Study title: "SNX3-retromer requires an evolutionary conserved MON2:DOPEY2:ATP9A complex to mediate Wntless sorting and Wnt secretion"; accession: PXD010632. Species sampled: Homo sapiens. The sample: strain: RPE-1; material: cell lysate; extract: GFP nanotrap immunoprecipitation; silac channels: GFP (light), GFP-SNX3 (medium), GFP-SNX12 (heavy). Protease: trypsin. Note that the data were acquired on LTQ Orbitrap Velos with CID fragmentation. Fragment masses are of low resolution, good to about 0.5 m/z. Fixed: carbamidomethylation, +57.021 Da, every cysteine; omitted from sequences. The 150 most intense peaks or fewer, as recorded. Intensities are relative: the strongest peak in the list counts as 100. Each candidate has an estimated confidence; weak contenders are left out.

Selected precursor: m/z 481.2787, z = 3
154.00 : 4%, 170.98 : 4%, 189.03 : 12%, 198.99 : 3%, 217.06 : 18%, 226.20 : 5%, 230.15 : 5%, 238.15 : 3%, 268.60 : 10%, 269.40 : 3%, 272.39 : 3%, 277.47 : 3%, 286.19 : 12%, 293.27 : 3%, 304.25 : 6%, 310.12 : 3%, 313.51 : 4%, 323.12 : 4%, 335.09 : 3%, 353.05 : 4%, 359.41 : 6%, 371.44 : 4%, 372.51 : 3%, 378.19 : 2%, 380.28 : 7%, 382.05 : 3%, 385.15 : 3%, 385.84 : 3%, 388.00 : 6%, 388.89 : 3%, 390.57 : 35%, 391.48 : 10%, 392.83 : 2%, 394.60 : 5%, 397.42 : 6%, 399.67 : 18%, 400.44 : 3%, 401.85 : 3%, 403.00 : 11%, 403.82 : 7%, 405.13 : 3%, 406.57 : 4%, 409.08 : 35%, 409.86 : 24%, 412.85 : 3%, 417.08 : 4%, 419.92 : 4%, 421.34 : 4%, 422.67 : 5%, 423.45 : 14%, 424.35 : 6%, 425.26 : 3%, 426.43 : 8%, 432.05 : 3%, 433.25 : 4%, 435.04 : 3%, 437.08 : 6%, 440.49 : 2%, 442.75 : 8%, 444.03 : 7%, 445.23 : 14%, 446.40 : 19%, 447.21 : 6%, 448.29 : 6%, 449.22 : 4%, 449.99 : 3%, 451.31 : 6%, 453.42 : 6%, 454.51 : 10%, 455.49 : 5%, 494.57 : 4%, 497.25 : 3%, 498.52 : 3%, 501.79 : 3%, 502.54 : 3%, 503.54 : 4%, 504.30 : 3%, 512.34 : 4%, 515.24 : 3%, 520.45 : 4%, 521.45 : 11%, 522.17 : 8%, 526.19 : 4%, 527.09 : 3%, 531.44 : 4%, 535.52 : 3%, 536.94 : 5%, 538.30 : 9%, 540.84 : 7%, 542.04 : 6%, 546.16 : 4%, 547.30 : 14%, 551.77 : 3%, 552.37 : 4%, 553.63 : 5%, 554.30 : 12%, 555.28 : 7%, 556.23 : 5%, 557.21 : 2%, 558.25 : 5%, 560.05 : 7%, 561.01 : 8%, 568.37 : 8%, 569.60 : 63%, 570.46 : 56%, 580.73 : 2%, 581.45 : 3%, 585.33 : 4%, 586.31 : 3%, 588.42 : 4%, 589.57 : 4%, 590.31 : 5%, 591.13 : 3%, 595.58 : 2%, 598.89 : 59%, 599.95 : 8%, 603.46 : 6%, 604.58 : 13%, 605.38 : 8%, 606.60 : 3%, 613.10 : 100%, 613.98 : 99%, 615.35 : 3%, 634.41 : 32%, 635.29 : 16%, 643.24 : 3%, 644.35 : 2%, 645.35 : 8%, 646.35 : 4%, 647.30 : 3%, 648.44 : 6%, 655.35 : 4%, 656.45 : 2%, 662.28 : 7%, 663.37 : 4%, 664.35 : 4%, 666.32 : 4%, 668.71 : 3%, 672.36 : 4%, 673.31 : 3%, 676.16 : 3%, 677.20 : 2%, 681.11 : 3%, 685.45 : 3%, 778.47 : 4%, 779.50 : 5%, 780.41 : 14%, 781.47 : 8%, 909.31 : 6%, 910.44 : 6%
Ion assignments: y3 +LR[+6.0201]K[+4.0251] = 426.43, y4 +Q = 554.30, y6 +PE = 780.41, y6^2+ = 390.57, y8^2+ +K[+4.0251]E = 521.45, y9^2+ +P = 569.60, y10^2+ +S = 613.10, b2 +SE = 217.06, b6 = 662.28, y9-18^2+ = 561.01, a2 = 189.03, y7-18^2+ or y11-18^3+ = 446.40, b6 M+1 = 663.37, y6 M+1 = 781.47
Peptide candidates:
  SESPK[+4.0251]EPEQLR[+6.0201]K[+4.0251]	0.99
PTMs: a SILAC label on K5, a heavy SILAC label on R11 and a SILAC label on K12
Chemical formula: C54[13C]6H94[2H]8N18O22
Calculated mass: 1440.8119 Da
Mass error: +1.6 ppm
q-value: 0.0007
Observed mass: 1440.814 Da
Residues the ladder does not order: S1-E2, K5-E6, P7-E8, L10-K12